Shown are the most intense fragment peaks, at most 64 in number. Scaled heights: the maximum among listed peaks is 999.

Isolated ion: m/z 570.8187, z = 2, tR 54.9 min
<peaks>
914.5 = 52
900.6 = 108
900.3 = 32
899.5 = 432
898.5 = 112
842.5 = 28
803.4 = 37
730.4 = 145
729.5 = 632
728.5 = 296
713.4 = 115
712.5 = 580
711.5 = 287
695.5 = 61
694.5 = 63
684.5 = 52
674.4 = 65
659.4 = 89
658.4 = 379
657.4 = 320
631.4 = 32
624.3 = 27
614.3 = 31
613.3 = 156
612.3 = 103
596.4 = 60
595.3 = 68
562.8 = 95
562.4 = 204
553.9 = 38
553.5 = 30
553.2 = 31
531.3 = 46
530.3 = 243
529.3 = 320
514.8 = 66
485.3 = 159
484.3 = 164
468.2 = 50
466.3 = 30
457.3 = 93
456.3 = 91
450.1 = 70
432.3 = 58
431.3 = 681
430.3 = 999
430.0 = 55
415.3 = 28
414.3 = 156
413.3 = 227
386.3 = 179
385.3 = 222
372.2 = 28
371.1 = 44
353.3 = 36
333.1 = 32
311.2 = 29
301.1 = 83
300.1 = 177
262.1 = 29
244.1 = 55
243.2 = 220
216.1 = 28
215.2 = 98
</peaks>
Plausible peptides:
1. LEGLAQVPASR (very high, 99%)
Formula: C49H85N15O16 | Monoisotopic mass: 1139.6299 Da | Cleavages seen: 8 of 10
Fragment ions:
<peaks>
914.5 = 52 ?
900.6 = 108 ?
900.3 = 32 ?
899.5 = 432 ?
898.5 = 112 y9
842.5 = 28 ?
803.4 = 37 ?
730.4 = 145 ?
729.5 = 632 ?
728.5 = 296 y7
713.4 = 115 ?
712.5 = 580 ?
711.5 = 287 b7
695.5 = 61 ?
694.5 = 63 b7-NH3
684.5 = 52 ?
674.4 = 65 ?
659.4 = 89 ?
658.4 = 379 ?
657.4 = 320 y6
631.4 = 32 ?
624.3 = 27 ?
614.3 = 31 ?
613.3 = 156 ?
612.3 = 103 b6
596.4 = 60 ?
595.3 = 68 b6-NH3
562.8 = 95 ?
562.4 = 204 ?
553.9 = 38 ?
553.5 = 30 ?
553.2 = 31 ?
531.3 = 46 ?
530.3 = 243 ?
529.3 = 320 y5
514.8 = 66 ?
485.3 = 159 ?
484.3 = 164 b5
468.2 = 50 ?
466.3 = 30 b5-H2O
457.3 = 93 ?
456.3 = 91 a5
450.1 = 70 ?
432.3 = 58 ?
431.3 = 681 ?
430.3 = 999 y4
430.0 = 55 ?
415.3 = 28 ?
414.3 = 156 ?
413.3 = 227 b4
386.3 = 179 ?
385.3 = 222 a4
372.2 = 28 ?
371.1 = 44 ?
353.3 = 36 ?
333.1 = 32 y3
311.2 = 29 ?
301.1 = 83 ?
300.1 = 177 b3
262.1 = 29 y2
244.1 = 55 ?
243.2 = 220 b2
216.1 = 28 ?
215.2 = 98 a2
</peaks>

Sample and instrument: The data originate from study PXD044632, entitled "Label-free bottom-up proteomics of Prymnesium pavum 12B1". Sample species: Prymnesium parvum. Bottom-up label-free proteomics of the haptophyte alga Prymnesium parvum strain 12B1, aimed at finding tryptic peptides that confirm expression of the putative giant PKZILLA polyketide synthase proteins. One cell pellet was digested and injected three times as technical replicates. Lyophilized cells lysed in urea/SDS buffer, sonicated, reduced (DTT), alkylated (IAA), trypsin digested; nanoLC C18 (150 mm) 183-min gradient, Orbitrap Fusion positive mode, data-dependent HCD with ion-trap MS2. Experimental condition: strain: 12B1; material: lyophilized cell pellet; extract: tryptic peptides (urea/SDS lysate). The protein sample was treated with trypsin for digestion. Fragmentation: CID; instrument: Orbitrap Fusion. MS2 resolution: low (0.5 m/z tolerance).